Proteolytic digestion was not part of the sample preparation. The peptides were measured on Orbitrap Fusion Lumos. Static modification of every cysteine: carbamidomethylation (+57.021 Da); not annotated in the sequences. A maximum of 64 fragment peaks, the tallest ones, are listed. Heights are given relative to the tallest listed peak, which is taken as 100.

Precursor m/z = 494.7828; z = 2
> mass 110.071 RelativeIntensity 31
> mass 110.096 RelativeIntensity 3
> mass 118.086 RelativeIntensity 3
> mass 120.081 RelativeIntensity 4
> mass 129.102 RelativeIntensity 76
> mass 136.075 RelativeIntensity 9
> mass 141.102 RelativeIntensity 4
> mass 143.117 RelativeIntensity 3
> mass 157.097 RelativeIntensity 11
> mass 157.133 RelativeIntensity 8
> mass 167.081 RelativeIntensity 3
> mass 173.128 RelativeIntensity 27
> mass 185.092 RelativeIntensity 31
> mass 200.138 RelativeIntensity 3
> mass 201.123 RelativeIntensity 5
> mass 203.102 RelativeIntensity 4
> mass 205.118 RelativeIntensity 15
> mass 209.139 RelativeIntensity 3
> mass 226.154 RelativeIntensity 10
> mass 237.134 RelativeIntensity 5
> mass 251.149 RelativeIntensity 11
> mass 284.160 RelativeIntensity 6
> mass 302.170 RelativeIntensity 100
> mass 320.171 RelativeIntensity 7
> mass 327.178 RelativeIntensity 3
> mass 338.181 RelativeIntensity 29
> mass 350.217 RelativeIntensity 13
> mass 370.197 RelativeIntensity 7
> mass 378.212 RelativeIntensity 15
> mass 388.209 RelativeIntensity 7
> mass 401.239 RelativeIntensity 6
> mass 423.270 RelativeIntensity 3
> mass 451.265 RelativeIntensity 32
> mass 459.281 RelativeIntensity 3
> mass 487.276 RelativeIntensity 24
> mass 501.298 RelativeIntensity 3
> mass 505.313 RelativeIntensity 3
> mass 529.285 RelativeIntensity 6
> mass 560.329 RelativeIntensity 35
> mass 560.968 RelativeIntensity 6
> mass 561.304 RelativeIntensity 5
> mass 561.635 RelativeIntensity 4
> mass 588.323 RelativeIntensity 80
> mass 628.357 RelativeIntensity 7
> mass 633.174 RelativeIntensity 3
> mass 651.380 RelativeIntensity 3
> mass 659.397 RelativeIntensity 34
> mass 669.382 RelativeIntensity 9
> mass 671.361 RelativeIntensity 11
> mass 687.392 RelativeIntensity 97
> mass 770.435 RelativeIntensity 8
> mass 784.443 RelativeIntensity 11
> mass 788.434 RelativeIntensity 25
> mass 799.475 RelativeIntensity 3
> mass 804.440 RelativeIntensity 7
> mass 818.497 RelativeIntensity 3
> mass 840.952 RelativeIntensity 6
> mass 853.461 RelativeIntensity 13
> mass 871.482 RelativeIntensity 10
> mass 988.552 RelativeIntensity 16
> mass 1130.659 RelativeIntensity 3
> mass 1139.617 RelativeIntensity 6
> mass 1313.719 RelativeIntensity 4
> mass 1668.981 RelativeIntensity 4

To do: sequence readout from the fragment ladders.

With m/z 494.7828 and charge 2+, the precursor has a neutral mass of 987.551 Da.

Start at 19.018 (water plus a proton) and follow the y series from the C-terminus:
y1 118.086: +99.068 = V
y2 205.118: +87.032 = S
y3 302.170: +97.052 = P
y4 401.239: +99.069 = V
y6 651.380: +250.141 = a gap that may be H + L/I (this step gives no order)
y7 788.434: +137.054 = H
Interval from the last y ion to the full peptide (MH+): 200.12 = a gap that may be L/I + S, or T + V (this step gives no order)

In the b series, reading runs from the N-terminus and begins at a proton (1.007):
b2 201.123: +200.116 = a gap that may be L/I + S, or T + V (this step gives no order)
b3 338.181: +137.058 = H
b4 451.265: +113.084 = L/I
b5 588.323: +137.058 = H
b6 687.392: +99.069 = V
b7 784.443: +97.051 = P
b8 871.482: +87.039 = S
The gap from the last b ion to the whole peptide (MH+, less water) is 99.07, which corresponds to V

The steps fix {200.116}HLHVPSV, where a mass stands for residues that they leave open. Each L may be isoleucine.

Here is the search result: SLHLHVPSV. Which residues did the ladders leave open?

200.116 Da is SL, whose residues add up to 200.116.
The peptide's calculated mass is 987.550 Da.

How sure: 99%
Marked peaks: 118.086 = y1 | 205.118 = y2 | 302.170 = y3 | 401.239 = y4 | 651.380 = y6 | 788.434 = y7 | 201.123 = b2 | 338.181 = b3 | 451.265 = b4 | 588.323 = b5 | 687.392 = b6 | 784.443 = b7 | 871.482 = b8 | 284.160 = y3-18 | 770.435 = y7-18 | 320.171 = b3-18 | 669.382 = b6-18 | 853.461 = b8-18 | 173.128 = a2 | 423.270 = a4 | 560.329 = a5 | 659.397 = a6 | 988.552 = prec | 157.097 = PS-28 internal | 167.081 = PS-18 internal | 185.092 = PS internal | 209.139 = HV-28 internal | 237.134 = HV internal | 251.149 = LH internal | 350.217 = LHV internal | 388.209 = HLH internal | 487.276 = HLHV internal | 110.071 = imm. H